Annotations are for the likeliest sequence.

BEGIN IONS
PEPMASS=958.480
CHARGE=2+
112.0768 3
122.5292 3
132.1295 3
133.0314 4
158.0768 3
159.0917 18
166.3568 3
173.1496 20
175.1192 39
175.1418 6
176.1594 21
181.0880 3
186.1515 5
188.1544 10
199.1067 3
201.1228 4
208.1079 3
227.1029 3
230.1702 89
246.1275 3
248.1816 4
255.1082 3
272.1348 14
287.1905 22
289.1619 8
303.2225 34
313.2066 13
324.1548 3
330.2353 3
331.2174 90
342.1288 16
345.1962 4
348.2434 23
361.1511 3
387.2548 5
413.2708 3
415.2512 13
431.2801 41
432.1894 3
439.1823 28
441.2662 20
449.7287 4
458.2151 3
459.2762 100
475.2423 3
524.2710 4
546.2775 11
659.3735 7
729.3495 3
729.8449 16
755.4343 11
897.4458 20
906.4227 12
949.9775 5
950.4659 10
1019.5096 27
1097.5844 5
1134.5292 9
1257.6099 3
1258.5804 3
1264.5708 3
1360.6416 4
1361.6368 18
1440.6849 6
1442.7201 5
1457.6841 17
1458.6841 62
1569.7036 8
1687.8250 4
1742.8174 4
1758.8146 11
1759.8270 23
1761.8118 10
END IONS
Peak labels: 175.1192 is y1 | 289.1619 is y2 | 475.2423 is y3 | 546.2775 is y4 | 659.3735 is y5 | 906.4227 is y7 | 1019.5096 is y8 | 1134.5292 is y9 | 1360.6416 is y11 | 1457.6841 is y12 | 729.3495 is y12^2 | 331.2174 is b1 | 459.2762 is b2 | 897.4458 is b6 | 1097.5844 is b8 | 1257.6099 is b9 | 272.1348 is y2-NH3 | 458.2151 is y3-NH3 | 441.2662 is b2-H2O | 303.2225 is a1 | 431.2801 is a2 | 949.9775 is precursor-NH3^2 | 199.1067 is internal-PE-CO | 201.1228 is internal-IS | 227.1029 is internal-PE | 324.1548 is internal-PPE | 342.1288 is internal-PED | 361.1511 is internal-ISC[Carbamidomethyl] | 432.1894 is internal-SC[Carbamidomethyl]IA | 439.1823 is internal-PPED | 159.0917 is imm. W | 230.1702 is whole tag
ID: [TMT6plex]-TQPPEDISC[Carbamidomethyl]IAWNR
How sure: 99%
PTMs: a TMT 6/10/11-plex tag on the N-terminus and carbamidomethylation on C9 | Bonds covered: 12 of 13 | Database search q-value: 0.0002 | From protein: Protein transport protein Sec31A (SEC31A, O94979) | Residues: 165-178 | Organism: Homo sapiens

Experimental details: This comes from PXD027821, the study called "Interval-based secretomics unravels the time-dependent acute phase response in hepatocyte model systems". Species of origin: Homo sapiens. Recorded for this sample: material: secretome (cell culture supernatant). Digestion enzyme: trypsin. Data acquired on Q Exactive.